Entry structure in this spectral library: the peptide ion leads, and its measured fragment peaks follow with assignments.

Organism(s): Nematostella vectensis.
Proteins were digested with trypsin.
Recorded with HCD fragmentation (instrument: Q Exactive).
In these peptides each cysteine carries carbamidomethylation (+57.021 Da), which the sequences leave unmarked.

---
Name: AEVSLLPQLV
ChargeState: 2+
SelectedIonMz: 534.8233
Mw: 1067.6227
mz: [86.097, 226.119, 201.088, 120.081, 339.204, 456.285, 173.093, 118.087, 136.076, 231.171, 102.056, 101.072, 613.355, 482.263, 115.087, 256.109, 97.722, 132.102, 383.192, 84.045, 369.180, 500.272, 203.103, 439.257, 166.087, 198.124, 84.082, 183.150, 147.077, 244.109, 300.156, 144.081, 201.122, 215.138, 163.086, 284.138, 227.176, 130.050, 129.103, 159.092]
relInt: [100, 51, 34, 28, 20, 18, 15, 13, 12, 10, 10, 10, 9, 9, 9, 9, 8, 8, 7, 7, 5, 4, 4, 4, 4, 4, 4, 3, 3, 3, 3, 3, 3, 3, 3, 3, 3, 3, 2, 2]
label: ["imm L/I", "PQ internal", "b2", null, "LPQ internal", "y4", "a2", "y1", null, "y2", "imm E", "imm Q", "b6", "b5-H2O", null, null, null, null, null, "imm E-H2O", "b4-H2O", "b5", null, "y4-NH3", null, "PQ-CO internal", null, null, null, null, "b3", null, "SL internal", null, null, null, "LL internal", null, null, null]
Probability correct: 99%

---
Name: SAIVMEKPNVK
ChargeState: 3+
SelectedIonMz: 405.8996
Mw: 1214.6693
mz: [86.097, 131.082, 120.081, 129.103, 185.166, 84.082, 159.077, 110.072, 147.113, 457.280, 845.459, 136.076, 551.804, 423.234, 501.279, 428.254, 187.072, 714.414, 84.045, 199.181, 472.767, 156.078, 97.725, 217.082, 203.121, 102.056, 175.120, 846.452, 245.077, 689.341, 213.160, 141.066, 157.134, 258.109, 104.053, 130.087, 240.135, 201.124, 747.432, 87.056]
relInt: [100, 31, 28, 27, 24, 22, 19, 14, 12, 12, 11, 10, 10, 9, 9, 8, 8, 8, 8, 8, 7, 7, 7, 7, 7, 6, 6, 6, 5, 5, 5, 5, 5, 5, 5, 4, 4, 4, 4, 4]
label: ["imm L/I", "a2", null, "y1-H2O", "IV-CO internal", "imm K-NH3", "b2", null, "y1", "y4", "y7", null, null, "y7 2+", null, null, null, "y6", "imm E-H2O", null, "y8 2+", null, null, null, null, "imm E", null, null, null, null, "IV internal", "b2-H2O", null, null, "imm M", "y1-NH3", null, null, null, "imm N"]
Probability correct: 99%